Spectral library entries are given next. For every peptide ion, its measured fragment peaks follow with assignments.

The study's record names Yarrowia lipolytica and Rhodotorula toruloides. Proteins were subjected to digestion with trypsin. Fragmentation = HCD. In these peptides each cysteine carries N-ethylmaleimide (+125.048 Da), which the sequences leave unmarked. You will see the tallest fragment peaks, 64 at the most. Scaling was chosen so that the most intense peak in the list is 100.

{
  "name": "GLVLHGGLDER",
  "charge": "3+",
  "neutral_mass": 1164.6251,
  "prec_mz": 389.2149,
  "peakList": [[392.190, 100, "y7^2"], [143.117, 91, "a2"], [646.315, 84, "y6"], [304.161, 70, "y2"], [110.071, 37, "immonium H"], [783.373, 29, "y7"], [120.080, 28], [498.267, 27, "y9^2"], [272.171, 27], [371.228, 24], [448.732, 23, "y8^2"], [480.220, 21], [175.118, 18, "y1"], [251.149, 16, "int. LH"], [350.219, 14, "int. VLH"], [185.164, 14], [431.213, 12], [147.112, 12], [171.112, 11, "b2"], [589.294, 10, "y5"], [692.370, 9], [289.161, 9], [615.221, 9], [293.841, 7], [195.087, 7, "int. HG"], [360.853, 7], [165.102, 6], [234.123, 6], [179.935, 5], [593.302, 5], [402.245, 5], [419.187, 4, "y3"], [166.060, 4], [763.290, 4], [276.134, 4], [215.138, 4], [311.851, 4], [178.314, 4], [136.075, 4], [223.155, 3, "int. LH-28"], [129.102, 3], [130.086, 3], [392.879, 3], [332.207, 3], [158.092, 3, "y1-17"], [896.451, 3, "y8"], [392.249, 3], [310.844, 3], [287.135, 3, "y2-17"], [480.749, 3], [383.184, 3, "y7-18^2"], [374.868, 3], [453.726, 3], [272.137, 3], [521.285, 2], [243.134, 2], [309.672, 2], [558.269, 2], [762.290, 2], [392.130, 2], [462.208, 2], [397.184, 2], [370.848, 2], [464.260, 2]]
}
Chance of being right: 99%

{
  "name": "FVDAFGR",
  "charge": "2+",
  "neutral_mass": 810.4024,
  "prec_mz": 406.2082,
  "peakList": [[565.273, 100, "y5"], [120.080, 95, "immonium F"], [219.148, 67, "a2"], [450.246, 32, "y4"], [664.341, 16, "y6"], [247.143, 8, "b2"], [379.208, 7, "y3"], [362.178, 7], [175.118, 7, "y1"], [215.113, 5, "y2-17"], [158.092, 3, "y1-17"], [548.248, 3, "y5-17"], [232.140, 3, "y2"], [120.091, 2], [120.095, 2], [346.857, 2], [547.260, 2, "y5-18"], [187.070, 2, "int. DA"], [334.140, 1, "int. DAF"], [178.327, 1], [433.218, 1, "y4-17"], [674.326, 1], [391.160, 1, "int. DAFG"], [415.207, 1], [172.107, 1], [191.118, 1], [205.097, 1, "int. FG"]]
}
Chance of being right: 99%